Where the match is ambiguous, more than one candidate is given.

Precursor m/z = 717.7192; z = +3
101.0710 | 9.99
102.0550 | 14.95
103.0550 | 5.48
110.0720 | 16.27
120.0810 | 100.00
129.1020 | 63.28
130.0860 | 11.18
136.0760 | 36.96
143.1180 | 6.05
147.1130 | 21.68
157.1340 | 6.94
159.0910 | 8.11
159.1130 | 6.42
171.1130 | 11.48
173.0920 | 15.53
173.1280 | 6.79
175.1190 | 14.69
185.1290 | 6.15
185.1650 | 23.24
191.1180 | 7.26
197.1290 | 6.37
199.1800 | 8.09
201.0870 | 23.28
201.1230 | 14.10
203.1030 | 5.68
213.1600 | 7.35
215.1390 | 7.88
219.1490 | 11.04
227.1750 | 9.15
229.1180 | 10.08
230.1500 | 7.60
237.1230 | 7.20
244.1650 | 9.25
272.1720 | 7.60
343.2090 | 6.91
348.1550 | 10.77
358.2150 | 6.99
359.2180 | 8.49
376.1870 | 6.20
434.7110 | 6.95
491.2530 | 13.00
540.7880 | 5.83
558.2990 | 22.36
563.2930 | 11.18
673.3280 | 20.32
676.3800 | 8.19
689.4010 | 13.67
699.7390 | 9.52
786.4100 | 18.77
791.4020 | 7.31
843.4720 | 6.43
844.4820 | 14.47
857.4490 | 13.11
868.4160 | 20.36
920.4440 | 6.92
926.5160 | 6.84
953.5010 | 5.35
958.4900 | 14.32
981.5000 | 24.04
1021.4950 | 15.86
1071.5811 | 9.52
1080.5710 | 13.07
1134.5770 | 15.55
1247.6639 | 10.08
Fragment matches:
101.0710 Imm-Q
102.0550 a(1)
175.1190 y(1)
343.2090 y(3)
434.7110 b(7)^2
491.2530 b(8)^2
540.7880 b(9)^2
558.2990 y(6)
673.3280 y(7)
786.4100 y(8)
857.4490 y(9)
868.4160 b(7)
953.5010 b(18)^2
958.4900 y(10)
981.5000 b(8)
1071.5811 y(11)
1080.5710 b(9)
Top candidate: EREPDLQLVLTALDGGTPAR, probability 99%
Molecular formula: C92H155N27O32
Theoretical neutral mass: 2150.1331 Da
Mass error: +1.2 ppm
Matched intensity: 27%
Bonds covered: 11 of 19
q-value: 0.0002
Order not shown by the fragments: E1-Q7, G15-T17

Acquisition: Peptides were produced with trypsin as the protease. Mass spectrometer: Q Exactive HF-X.